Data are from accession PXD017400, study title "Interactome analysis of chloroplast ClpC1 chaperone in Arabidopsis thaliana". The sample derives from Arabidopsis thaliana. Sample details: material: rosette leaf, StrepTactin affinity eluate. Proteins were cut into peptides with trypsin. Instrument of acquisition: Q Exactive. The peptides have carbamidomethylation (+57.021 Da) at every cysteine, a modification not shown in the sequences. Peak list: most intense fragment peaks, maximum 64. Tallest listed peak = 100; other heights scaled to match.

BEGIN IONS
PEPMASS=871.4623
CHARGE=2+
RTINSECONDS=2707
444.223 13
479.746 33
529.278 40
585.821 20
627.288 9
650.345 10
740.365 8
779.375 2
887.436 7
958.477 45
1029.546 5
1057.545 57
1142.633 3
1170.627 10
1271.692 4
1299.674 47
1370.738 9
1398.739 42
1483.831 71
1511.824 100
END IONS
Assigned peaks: 627.29 = b7, 740.37 = b8, 887.44 = b9, 444.22 = b9 2+, 958.48 = b10, 479.75 = b10 2+, 1057.55 = b11, 529.28 = b11 2+, 1170.63 = b12, 585.82 = b12 2+, 1299.67 = b13, 650.35 = b13 2+, 1398.74 = b14, 1511.82 = b15, 1029.55 = a11, 1142.63 = a12, 1370.74 = a14, 1483.83 = a15
Best candidate: RGGSPGDLFAVIEVIPD [0.99]
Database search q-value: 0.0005
Measured neutral mass: 1740.910 Da
Residues the ladder does not order: R1-D7, P16-D17